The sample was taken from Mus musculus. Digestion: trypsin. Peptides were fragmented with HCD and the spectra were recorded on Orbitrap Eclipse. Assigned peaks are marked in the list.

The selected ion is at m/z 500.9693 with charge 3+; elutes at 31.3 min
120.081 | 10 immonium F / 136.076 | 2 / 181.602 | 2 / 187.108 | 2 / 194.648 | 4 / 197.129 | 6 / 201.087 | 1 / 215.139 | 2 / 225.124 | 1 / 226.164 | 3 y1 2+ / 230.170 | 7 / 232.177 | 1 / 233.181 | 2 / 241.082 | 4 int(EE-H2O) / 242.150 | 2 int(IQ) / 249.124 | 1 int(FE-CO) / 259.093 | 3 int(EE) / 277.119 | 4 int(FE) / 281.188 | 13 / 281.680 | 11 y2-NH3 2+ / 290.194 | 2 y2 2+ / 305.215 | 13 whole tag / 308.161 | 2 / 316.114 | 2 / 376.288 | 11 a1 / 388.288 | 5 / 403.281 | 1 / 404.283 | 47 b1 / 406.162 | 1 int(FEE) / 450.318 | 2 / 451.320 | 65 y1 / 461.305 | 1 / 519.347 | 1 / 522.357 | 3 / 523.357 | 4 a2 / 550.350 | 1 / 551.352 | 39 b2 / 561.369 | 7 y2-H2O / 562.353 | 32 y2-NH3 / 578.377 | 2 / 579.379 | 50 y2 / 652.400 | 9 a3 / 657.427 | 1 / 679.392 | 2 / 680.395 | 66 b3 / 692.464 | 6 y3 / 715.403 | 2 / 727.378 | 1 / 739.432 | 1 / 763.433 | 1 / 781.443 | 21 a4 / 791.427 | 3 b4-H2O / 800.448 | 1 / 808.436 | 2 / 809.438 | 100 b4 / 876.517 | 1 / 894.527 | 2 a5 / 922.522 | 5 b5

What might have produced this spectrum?
(+304.21)-VFEEIQK(+304.21)
Match confidence: strong, 95%